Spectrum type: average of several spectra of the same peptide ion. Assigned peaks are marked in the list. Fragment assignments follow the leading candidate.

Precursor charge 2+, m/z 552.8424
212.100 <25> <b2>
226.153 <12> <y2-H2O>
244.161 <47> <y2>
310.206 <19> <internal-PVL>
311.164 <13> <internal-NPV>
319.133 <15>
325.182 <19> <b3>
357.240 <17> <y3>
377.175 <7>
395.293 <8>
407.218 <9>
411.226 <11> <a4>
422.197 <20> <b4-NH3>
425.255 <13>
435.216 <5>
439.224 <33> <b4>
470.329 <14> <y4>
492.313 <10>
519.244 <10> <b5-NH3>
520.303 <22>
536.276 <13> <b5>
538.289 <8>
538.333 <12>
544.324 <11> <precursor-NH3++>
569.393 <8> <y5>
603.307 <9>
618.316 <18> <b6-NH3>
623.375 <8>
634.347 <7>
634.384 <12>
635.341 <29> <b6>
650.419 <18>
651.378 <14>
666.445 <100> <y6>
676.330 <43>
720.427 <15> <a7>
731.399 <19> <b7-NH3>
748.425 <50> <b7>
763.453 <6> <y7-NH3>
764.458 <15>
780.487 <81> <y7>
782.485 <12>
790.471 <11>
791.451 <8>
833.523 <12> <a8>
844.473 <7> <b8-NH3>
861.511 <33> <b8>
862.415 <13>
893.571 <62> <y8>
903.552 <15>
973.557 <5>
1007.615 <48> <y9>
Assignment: PNINPVLLPK (confident)
Modifications: none
Backbone bonds with an ion: 8 of 9
Protein: Histone H2A (P40280)
Residues whose order the peaks leave open: P9-K10

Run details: The sample was taken from Zea mays. Fragmented by CID.